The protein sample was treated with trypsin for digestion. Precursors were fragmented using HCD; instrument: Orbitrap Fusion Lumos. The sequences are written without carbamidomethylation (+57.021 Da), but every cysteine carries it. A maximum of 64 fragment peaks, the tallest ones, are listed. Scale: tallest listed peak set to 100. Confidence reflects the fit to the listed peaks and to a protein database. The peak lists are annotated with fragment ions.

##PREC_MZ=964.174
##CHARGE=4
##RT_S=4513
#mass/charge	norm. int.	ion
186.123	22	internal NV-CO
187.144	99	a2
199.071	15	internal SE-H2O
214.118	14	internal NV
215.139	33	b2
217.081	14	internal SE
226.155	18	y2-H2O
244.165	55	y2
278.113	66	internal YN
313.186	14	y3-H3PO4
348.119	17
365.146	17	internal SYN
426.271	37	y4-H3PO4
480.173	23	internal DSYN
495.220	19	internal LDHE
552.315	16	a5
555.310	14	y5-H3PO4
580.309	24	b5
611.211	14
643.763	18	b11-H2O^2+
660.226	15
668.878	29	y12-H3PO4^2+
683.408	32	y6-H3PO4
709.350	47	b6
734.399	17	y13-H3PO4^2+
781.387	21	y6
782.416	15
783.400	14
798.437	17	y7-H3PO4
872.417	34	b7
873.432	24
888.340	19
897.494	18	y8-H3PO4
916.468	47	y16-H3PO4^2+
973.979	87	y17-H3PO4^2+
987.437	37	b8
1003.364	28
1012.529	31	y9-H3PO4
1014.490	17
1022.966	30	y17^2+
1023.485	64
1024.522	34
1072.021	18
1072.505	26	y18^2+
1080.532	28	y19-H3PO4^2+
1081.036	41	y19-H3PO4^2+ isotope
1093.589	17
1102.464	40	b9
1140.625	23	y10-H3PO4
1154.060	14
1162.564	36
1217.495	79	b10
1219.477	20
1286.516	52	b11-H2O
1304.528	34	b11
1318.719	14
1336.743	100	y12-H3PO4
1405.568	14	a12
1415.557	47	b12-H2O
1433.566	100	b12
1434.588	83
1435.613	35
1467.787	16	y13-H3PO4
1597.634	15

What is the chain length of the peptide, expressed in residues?
Residues: 32.

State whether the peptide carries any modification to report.
Yes, it is modified: phosphorylation on S30.

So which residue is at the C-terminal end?
Lysine [K].

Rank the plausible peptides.
- TLLDHEYDDDSEYNVDSYNMPVKDVDKELS[Phospho]PK (high)